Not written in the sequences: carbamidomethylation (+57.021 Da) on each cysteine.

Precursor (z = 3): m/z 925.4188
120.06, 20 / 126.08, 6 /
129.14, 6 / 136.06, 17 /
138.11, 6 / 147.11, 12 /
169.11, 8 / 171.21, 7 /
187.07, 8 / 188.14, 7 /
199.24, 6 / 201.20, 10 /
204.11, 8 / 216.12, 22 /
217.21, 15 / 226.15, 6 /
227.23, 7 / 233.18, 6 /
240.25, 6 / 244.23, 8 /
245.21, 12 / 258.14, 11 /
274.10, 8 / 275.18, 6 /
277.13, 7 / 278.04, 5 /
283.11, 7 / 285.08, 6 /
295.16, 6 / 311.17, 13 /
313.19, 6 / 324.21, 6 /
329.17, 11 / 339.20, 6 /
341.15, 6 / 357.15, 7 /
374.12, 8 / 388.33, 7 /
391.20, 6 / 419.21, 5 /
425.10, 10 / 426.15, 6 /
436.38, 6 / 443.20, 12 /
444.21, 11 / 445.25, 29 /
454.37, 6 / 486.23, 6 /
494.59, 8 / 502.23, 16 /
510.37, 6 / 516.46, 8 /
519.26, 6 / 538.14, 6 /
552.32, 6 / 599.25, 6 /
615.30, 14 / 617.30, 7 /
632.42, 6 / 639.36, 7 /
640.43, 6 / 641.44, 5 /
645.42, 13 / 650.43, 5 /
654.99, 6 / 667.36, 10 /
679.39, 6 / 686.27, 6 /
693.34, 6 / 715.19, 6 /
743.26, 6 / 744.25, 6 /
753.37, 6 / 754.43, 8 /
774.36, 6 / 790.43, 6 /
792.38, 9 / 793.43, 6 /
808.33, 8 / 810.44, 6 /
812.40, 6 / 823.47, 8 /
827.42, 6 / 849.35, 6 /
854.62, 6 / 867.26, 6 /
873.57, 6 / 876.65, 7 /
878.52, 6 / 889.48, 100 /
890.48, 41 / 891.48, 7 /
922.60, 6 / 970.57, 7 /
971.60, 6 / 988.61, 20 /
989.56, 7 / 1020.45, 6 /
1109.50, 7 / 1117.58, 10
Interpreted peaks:
ion	m/z
y(1) +K	147.11
y(3) +IQ	388.33
y(4) +Q	516.46
y(5) +E	645.42
y(6) +F	792.38
y(7) +P	889.48
y(7)++	445.25
y(8) +V	988.61
y(9) +E	1117.58
b(2) +NT	216.12
b(3) +L	329.17
b(4) +N	443.20
b(9)	1109.50
y(2)-NH3	258.14
y(8)-H2O	970.57
y(11)-H3PO4++	667.36
b(3)-H2O	311.17
b(6)-NH3	686.27
F immonium	120.06
Y immonium	136.06
y(7) M+1	890.48
y(8) M+1	989.56
Rank 1: NTLNPYYNESFS(ph)FEVPFEQIQK - 0.70; or NTLNPYYNES(ph)FSFEVPFEQIQK - 0.20
From protein: Synaptotagmin-1 (SYT1, P21579)
Location: 334-355
Precursor neutral mass: 2773.235 Da

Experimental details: The biological material was derived from Homo sapiens. The sample: material: fresh frozen brain tissue; clinical group: normal brain. Spectrometer: Orbitrap Fusion Lumos. Fragment tolerance: 0.5 m/z.